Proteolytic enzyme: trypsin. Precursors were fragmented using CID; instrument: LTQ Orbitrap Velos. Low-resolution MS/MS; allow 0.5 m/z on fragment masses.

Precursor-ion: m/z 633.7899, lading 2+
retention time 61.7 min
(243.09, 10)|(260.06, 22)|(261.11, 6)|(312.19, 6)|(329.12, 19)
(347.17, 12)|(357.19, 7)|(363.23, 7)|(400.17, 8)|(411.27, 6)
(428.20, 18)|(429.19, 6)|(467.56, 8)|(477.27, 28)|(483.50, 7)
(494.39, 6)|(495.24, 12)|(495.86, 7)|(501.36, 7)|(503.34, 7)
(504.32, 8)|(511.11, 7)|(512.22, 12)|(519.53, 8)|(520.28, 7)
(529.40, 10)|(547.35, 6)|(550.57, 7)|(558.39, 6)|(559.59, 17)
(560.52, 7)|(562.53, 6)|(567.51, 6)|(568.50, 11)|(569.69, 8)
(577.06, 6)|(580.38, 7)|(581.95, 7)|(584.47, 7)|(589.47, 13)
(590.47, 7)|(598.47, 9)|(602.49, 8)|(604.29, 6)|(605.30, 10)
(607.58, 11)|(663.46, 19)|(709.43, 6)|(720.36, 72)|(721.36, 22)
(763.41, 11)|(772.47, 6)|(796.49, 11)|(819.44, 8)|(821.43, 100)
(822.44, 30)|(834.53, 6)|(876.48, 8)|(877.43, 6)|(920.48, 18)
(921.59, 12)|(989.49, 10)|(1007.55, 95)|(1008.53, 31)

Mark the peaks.
  363.23 y3
  477.27 y4
  663.46 y5
  720.36 y6
  821.43 y7
  411.27 y7 2+
  920.48 y8
  1007.55 y9
  504.32 y9 2+
  568.50 y10 2+
  260.06 b2
  347.17 b3
  547.35 b5
  604.29 b6
  989.49 y9-H2O
  243.09 b2-NH3
  329.12 b3-H2O
  428.20 b4-H2O
  772.47 b7-H2O
  876.48 a8
  721.36 y6 iso1
  822.44 y7 iso1
  921.59 y8 iso1
  1008.53 y9 iso1

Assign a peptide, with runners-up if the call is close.
MQSVTGWNMGR
How sure: 99%

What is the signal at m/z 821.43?
The identity of the m/z 821.43 peak is y7: the last 7 residues (TGWNMGR), charge 1+.